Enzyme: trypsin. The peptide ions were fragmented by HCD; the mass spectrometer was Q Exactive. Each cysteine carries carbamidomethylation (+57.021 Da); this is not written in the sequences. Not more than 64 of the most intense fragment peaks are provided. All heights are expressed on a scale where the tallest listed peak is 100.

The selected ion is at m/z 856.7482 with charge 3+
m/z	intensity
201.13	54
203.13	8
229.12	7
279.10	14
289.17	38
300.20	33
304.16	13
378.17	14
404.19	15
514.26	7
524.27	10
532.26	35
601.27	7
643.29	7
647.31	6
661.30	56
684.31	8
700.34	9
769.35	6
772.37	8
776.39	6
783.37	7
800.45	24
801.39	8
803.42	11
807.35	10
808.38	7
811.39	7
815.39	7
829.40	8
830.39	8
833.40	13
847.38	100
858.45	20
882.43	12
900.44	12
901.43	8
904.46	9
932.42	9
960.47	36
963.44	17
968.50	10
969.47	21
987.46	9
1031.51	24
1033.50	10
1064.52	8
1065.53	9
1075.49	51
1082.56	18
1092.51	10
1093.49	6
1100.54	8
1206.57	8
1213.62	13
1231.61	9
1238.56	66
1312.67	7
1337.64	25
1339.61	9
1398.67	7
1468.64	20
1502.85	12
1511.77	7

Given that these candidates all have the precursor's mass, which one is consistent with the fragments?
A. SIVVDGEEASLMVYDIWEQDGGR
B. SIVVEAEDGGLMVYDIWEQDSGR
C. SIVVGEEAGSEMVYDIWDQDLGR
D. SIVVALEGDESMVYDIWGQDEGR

Choose A, SIVVDGEEASLMVYDIWEQDGGR. Tally of matched b and y ions: 14 for A, 4 for B, 2 for C and 10 for D.

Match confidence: 99%
Fragment matches:
289.17  y3
404.19  y4
532.26  y5
661.30  y6
847.38  y7
960.47  y8
1075.49  y9
1238.56  y10
1337.64  y11
201.13  b2
300.20  b3
829.40  b8
900.44  b9
987.46  b10
1231.61  b12
643.29  y6-H2O
811.39  b8-H2O
882.43  b9-H2O
969.47  b10-H2O
1082.56  b11-H2O
1312.67  b13-H2O
229.12  internal-DI
279.10  internal-YD
378.17  internal-VYD